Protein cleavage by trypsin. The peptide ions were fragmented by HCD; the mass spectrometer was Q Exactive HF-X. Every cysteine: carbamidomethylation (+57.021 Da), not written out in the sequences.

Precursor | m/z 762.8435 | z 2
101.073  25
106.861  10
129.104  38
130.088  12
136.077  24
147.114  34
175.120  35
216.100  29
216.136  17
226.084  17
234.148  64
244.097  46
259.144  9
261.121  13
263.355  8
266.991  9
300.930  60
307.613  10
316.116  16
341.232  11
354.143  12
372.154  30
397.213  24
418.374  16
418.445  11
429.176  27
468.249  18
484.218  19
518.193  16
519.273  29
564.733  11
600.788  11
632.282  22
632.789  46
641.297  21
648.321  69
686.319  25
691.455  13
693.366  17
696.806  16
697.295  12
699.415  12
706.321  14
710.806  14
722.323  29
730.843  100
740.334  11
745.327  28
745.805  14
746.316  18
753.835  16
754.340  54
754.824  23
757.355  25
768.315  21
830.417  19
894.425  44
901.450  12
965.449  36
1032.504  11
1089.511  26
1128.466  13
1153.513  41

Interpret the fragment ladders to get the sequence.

The neutral mass of the precursor (m/z 762.8435, 2+) is 1523.672 Da.

y series, read from the C-terminus, beginning at water plus a proton (19.018):
y1 147.114: +128.096 = K
y2 234.148: +87.034 = S
y3 397.213: +163.065 = Y
y4 468.249: +71.036 = A
y6 686.319: +218.070 = maybe A + M(+15.99), or M + S; order not shown
y7 757.355: +71.036 = A
y8 894.425: +137.070 = H
y9 965.449: +71.024 = A
y11 1153.513: +188.064 = maybe G + M, or S + T; order not shown
The last y ion falls 371.17 short of MH+, which corresponds to a stretch that the mass alone does not identify

b series read N-terminus first; origin at a proton (1.007):
b2 244.097: +243.090 = maybe D + Q, or E + N, or G + W; order not shown
b3 372.154: +128.057 = Q
b4 429.176: +57.022 = G
b(n) 768.315: +339.139 = a stretch that the mass alone does not identify
b(n) 1128.466: +360.151 = a stretch that the mass alone does not identify
From the last b ion up to MH+ less water: 378.20 = a stretch that the mass alone does not identify

Across the two ladders, b 429.176 to the complement of y 965.449: 131.06 = M

That gives <gap 243.090>QGMAHA<gap 218.070>AYSK; these steps do not settle the rest.

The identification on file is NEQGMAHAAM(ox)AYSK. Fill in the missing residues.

- NE: calculated 243.086, observed 243.090
- AM(ox): calculated 218.073, observed 218.070
The peptide's calculated mass is 1523.650 Da.

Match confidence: near certain, 99%
Peak labels: 101.073 [Q immonium] | 129.104 [y1-H2O] | 130.088 [y1-NH3] | 136.077 [Y immonium] | 147.114 [y1] | 216.100 [a2] | 216.136 [y2-H2O] | 226.084 [b2-H2O] | 234.148 [y2] | 244.097 [b2] | 354.143 [b3-H2O] | 372.154 [b3] | 397.213 [y3] | 429.176 [b4] | 468.249 [y4] | 564.733 [b11 2+] | 632.282 [y12-H2O 2+] | 632.789 [y12-NH3 2+] | 641.297 [y12 2+] | 686.319 [y6] | 693.366 [y7-CH4SO] | 696.806 [y13-H2O 2+] | 697.295 [y13-NH3 2+] | 730.843 [precursor-CH4SO 2+] | 740.334 [y7-NH3] | 753.835 [precursor-H2O 2+] | 757.355 [y7] | 768.315 [b7] | 830.417 [y8-CH4SO] | 894.425 [y8] | 965.449 [y9] | 1032.504 [y10-CH4SO] | 1128.466 [b11] | 1153.513 [y11]